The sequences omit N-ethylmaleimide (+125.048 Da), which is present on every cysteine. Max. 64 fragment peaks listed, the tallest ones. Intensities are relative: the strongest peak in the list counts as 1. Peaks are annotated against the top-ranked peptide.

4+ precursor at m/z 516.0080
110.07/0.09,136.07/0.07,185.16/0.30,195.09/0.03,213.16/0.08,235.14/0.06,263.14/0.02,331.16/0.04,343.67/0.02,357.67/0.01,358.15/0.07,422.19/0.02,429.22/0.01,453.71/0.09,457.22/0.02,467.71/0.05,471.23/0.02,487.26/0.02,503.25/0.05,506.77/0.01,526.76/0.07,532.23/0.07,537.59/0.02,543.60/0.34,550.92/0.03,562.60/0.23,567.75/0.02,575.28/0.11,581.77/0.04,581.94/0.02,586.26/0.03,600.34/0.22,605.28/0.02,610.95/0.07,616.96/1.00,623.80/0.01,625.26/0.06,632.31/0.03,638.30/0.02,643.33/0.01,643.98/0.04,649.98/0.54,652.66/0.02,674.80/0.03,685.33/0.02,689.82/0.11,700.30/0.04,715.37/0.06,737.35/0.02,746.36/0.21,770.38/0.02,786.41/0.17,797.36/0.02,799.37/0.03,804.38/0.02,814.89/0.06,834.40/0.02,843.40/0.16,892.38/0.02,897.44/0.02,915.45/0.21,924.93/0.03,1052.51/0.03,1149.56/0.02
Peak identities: 331.16 y4+; 487.26 y5+; 600.34 y6+; 715.37 y7+; 786.41 y8+; 915.45 y9+; 1052.51 y10+; 526.76 y10++; 1149.56 y11+; 575.28 y11++; 632.31 y12++; 689.82 y13++; 746.36 y14++; 814.89 y15++; 543.60 y15+++; 843.40 y16++; 562.60 y16+++; 924.93 y17++; 616.96 y17+++; 649.98 y18+++; 213.16 b2+; 638.30 b11++; 652.66 b18+++; 897.44 y9-H2O+; 623.80 y12-NH3++; 737.35 y14-H2O++; 834.40 y16-H2O++; 185.16 a2+; 195.09 GH internal; 235.14 VY-CO internal; 263.14 VY internal; 358.15 YGH internal; 457.22 VYGH internal; 471.23 YGHL internal; 110.07 imm(H); 136.07 imm(Y)
Sequences that fit:
* IVYGHLDNPHEADIRPGAS (99%)
Mods: none | Elemental formula: C90H137N27O29 | Theoretical neutral mass: 2060.0076 Da | Bonds covered: 16 of 18 | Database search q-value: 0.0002 | Precursor neutral mass: 2060.003 Da | Order not shown by the fragments: P16-A18

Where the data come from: Species in the dataset: Yarrowia lipolytica and Rhodotorula toruloides. Sample details: strain: IFO0880; material: cells; method: label-free data-dependent acquisition, Orbitrap Fusion Lumos. Digestion protease: trypsin. MS/MS fragmentation: HCD.